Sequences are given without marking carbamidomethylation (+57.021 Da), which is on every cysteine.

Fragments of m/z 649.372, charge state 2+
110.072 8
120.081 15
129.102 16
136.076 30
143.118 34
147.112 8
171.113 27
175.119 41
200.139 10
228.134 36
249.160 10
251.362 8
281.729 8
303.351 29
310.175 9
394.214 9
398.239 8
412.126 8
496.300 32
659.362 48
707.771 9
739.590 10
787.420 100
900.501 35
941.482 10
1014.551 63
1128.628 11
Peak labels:
175.119 y1 +R
496.300 y4 +ALH
659.362 y5 +Y
787.420 y6 +Q
394.214 y6²⁺
900.501 y7 +I
1014.551 y8 +N
171.113 b2 +GL
398.239 b4 +LN
143.118 a2
200.139 int LN-CO
228.134 int LN
110.072 H immonium
136.076 Y immonium
Proposed sequence: GLLNIQYALHR (near certain)
Mods: none
Monoisotopic mass: 1296.7303 Da
Intensity explained: 76%
Bond coverage: 7 of 10
Source protein: Carbamoyl phosphate synthase large chain (carB, B9L7I5)
Order taken from the database: G1-L2, A8-H10

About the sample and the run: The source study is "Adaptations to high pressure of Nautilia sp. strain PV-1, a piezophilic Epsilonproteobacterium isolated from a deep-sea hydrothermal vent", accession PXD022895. The sample under study is from Nautilia sp. PV-1. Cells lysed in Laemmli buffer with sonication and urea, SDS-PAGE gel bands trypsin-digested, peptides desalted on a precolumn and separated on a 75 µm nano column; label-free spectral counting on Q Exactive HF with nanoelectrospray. Sample details: strain: PV-1; material: cells; genome: NZ_CP026530. Digestion of the proteins employed trypsin. These spectra were measured on Q Exactive HF.